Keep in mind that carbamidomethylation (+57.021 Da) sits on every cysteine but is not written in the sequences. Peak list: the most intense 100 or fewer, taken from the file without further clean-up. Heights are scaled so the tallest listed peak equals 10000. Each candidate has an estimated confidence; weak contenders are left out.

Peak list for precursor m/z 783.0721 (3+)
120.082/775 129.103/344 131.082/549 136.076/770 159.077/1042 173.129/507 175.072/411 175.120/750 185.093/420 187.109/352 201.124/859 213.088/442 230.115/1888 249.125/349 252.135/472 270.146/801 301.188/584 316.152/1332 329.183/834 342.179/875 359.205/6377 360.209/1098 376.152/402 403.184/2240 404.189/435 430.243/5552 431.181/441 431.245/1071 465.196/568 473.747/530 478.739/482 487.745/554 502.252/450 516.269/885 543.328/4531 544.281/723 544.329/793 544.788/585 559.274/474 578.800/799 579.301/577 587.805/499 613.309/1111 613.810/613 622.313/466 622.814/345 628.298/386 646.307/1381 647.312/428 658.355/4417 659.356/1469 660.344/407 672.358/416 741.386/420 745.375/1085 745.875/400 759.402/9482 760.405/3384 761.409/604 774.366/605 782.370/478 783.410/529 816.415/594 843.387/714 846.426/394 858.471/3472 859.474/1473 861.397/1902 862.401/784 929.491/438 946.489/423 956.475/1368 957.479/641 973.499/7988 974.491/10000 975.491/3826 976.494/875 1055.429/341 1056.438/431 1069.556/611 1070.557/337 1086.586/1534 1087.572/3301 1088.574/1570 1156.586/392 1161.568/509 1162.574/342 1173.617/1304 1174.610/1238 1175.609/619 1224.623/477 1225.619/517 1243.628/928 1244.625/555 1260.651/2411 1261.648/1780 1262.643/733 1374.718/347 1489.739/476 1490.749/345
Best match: SAAVSKDDSIISSLDVTDIAPSR
Confidence: 0.99
Next best: nothing close
Modified residues: none
Chemical formula: C98H167N27O39
Monoisotopic mass: 2346.1914 Da
Explained intensity: 84%
Backbone bonds with an ion: 17 of 22
Protein match: DNA repair protein XRCC4 (XRCC4, Q13426)
Protein positions: 248-270
Taxon: Homo sapiens
Precursor neutral mass: 2346.194 Da
Fragment ions: 131.082 -> a2+; 159.077 -> b2+; 173.129 -> internal SI-CO; 175.072 -> internal SS; 175.120 -> y1+; 185.093 -> internal PS; 187.109 -> internal VS; 201.124 -> internal SI; 230.115 -> b3+; 301.188 -> a4+; 316.152 -> internal DSI; 329.183 -> b4+; 342.179 -> y3-NH3+; 359.205 -> y3+; 360.209 -> y3+ isotope; 403.184 -> internal SSLD; 404.189 -> internal SSLD isotope; 430.243 -> y4+; 431.181 -> internal DDSI; 431.245 -> y4+ isotope; 478.739 -> b10-H2O++; 487.745 -> b10++; 543.328 -> y5+; 544.329 -> y5+ isotope; 578.800 -> b12-H2O++; 579.301 -> b12-H2O++ isotope; 587.805 -> b12++; 622.313 -> b13-H2O++; 622.814 -> b13-H2O++ isotope; 658.355 -> y6+; 659.356 -> y6+ isotope; 741.386 -> y7-H2O+; 745.375 -> b15++; 745.875 -> b15++ isotope; 759.402 -> y7+; 760.405 -> y7+ isotope; 761.409 -> y7+ 2nd isotope; 774.366 -> b8+; 843.387 -> b9-H2O+; 858.471 -> y8+; 859.474 -> y8+ isotope; 861.397 -> b9+; 862.401 -> b9+ isotope; 946.489 -> a10+; 956.475 -> b10-H2O+; 957.479 -> b10-H2O+ isotope; 973.499 -> y9+; 974.491 -> b10+; 975.491 -> b10+ isotope; 976.494 -> b10+ 2nd isotope; 1069.556 -> b11-H2O+; 1070.557 -> b11-H2O+ isotope; 1086.586 -> y10+; 1087.572 -> b11+; 1088.574 -> b11+ isotope; 1156.586 -> b12-H2O+; 1173.617 -> y11+; 1243.628 -> b13-H2O+; 1244.625 -> b13-H2O+ isotope; 1260.651 -> y12+; 1261.648 -> y12+ isotope; 1262.643 -> y12+ 2nd isotope; 1374.718 -> b14+; 1489.739 -> b15+; 1490.749 -> b15+ isotope

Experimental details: Sampled organism(s): Homo sapiens. Fragment ions were generated by HCD.